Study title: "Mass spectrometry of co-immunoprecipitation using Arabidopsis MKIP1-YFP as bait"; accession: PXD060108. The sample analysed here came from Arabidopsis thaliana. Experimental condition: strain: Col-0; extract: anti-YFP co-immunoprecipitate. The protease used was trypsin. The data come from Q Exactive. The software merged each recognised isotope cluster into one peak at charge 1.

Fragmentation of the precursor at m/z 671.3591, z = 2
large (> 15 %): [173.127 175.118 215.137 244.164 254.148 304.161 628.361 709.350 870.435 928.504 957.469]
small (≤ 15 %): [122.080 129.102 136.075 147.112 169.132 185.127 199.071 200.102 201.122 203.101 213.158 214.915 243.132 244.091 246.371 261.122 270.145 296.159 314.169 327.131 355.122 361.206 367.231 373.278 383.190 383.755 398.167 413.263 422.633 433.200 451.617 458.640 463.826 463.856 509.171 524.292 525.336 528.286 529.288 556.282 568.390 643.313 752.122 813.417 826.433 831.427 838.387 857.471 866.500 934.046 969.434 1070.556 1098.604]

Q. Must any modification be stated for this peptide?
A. No, none.

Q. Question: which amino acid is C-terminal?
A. R, that is, arginine.

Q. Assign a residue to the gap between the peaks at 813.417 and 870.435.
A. The separation is 57.018, consistent with glycine (G) at residue mass 57.021.

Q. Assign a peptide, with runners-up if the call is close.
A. LASISGGLDGQAPR (almost certain, 99%)

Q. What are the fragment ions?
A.
175.12,y1
185.13,b2
244.16,a3
254.15,b3-H2O
367.23,b4-H2O
528.29,y5
643.31,y6
813.42,y8
870.44,y9
957.47,y10

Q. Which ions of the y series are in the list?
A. y1, y5, y6, y8, y9 and y10.

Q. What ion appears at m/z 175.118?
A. m/z 175.118 = y1; the last residue (R), charge 1+.

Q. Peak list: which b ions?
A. b2.